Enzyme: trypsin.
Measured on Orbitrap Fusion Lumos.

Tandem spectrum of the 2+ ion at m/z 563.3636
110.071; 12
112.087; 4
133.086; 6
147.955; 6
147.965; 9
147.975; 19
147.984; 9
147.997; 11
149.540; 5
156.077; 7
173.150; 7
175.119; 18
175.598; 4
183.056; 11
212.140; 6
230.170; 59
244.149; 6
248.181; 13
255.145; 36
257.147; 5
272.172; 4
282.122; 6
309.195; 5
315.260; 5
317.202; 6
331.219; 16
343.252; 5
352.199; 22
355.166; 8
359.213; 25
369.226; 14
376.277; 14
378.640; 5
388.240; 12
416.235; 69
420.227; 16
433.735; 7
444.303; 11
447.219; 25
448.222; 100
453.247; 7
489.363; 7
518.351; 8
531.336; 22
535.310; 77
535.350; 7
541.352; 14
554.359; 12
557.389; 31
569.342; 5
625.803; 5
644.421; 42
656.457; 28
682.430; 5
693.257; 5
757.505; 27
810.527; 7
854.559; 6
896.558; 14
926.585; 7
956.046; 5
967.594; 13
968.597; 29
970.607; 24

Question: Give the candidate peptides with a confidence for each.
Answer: [TMT6plex]-STLLLPPR (very strong)

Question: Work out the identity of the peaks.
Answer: 230.170: cleaved tag; 644.421: b4; 255.145: y2-17; 757.505: b5; 531.336: b3; 352.199: y3-17; 175.119: y1; 369.226: y3; 554.359: prec-18^2+; 854.559: b6; 317.202: b1; 272.172: y2; 112.087: immonium R-17

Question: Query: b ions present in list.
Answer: b1, b3, b4, b5 and b6.

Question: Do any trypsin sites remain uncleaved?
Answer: No missed cleavages.

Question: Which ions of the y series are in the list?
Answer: y1, y2 and y3.

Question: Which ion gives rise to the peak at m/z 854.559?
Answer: The peak at m/z 854.559 is the ion b6, which here means the first 6 residues (STLLLP), charge 1+.